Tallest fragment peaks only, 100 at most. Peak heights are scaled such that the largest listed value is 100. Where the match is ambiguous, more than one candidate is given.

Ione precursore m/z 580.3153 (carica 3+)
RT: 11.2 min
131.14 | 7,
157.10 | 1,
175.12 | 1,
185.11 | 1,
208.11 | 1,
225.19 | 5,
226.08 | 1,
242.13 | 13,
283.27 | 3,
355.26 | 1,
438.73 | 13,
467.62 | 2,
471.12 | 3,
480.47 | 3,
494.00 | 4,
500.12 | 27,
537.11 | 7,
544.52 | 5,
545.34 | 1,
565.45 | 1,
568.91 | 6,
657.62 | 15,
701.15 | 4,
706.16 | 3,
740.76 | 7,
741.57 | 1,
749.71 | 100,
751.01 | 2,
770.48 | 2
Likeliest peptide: LQPSPEKPAPEPHRR
Reliability: secure
Bonds covered: 6 of 14
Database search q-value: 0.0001
Observed mass: 1737.924 Da
Residues the ladder does not order: L1-Q2, P5-E6, P8-E11, P12-R15
Assignments:
283.27 y4++
480.47 y8++
544.52 y9++ +K
657.62 y11++ +PE
438.73 y11+++
701.15 y12++ +S
749.71 y13++ +P
500.12 y13+++
242.13 b2+ +LQ
225.19 b2-NH3+

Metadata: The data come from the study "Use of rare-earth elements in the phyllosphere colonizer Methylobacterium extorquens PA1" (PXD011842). The sample analysed here came from Methylorubrum extorquens PA1. Cleaved with trypsin. Instrument used: Orbitrap Fusion. Fragmentation used: HCD. Fragment tolerance: 0.5 m/z.